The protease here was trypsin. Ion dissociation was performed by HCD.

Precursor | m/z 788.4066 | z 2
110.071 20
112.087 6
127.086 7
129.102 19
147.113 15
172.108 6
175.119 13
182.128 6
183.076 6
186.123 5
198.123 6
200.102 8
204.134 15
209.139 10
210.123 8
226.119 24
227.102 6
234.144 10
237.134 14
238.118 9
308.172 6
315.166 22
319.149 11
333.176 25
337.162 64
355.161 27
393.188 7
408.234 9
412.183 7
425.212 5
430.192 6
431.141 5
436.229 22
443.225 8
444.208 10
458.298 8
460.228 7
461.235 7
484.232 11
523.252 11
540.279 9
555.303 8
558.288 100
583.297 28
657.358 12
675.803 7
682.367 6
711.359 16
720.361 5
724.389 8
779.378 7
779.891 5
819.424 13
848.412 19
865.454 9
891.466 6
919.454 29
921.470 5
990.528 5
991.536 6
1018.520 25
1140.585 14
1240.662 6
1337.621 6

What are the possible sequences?
AQHVFQHAVPQEGK
Confidence: 0.99

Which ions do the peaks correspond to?
147.113  y1
204.134  y2
333.176  y3
461.235  y4
558.288  y5
657.358  y6
865.454  y8
1140.585  y10
200.102  b2
337.162  b3
436.229  b4
583.297  b5
711.359  b6
848.412  b7
919.454  b8
460.228  b8++
1018.520  b9
129.102  y1-H2O
186.123  y2-H2O
315.166  y3-H2O
443.225  y4-H2O
444.208  y4-NH3
540.279  y5-H2O
183.076  b2-NH3
319.149  b3-H2O
172.108  a2
408.234  a4
555.303  a5
990.528  a9
779.891  precursor-NH3++
198.123  internal-PQ-CO
209.139  internal-HV-CO
226.119  internal-PQ
237.134  internal-HV
308.172  internal-HAV
355.161  internal-PQE
412.183  internal-PQEG
484.232  internal-FQHA
110.071  imm(H)
991.536  a9 13C

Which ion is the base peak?
Peak m/z 558.288 -> y5: the last 5 residues (PQEGK), charge 1+.

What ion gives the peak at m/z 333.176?
m/z 333.176 is y3: the last 3 residues (EGK), charge 1+.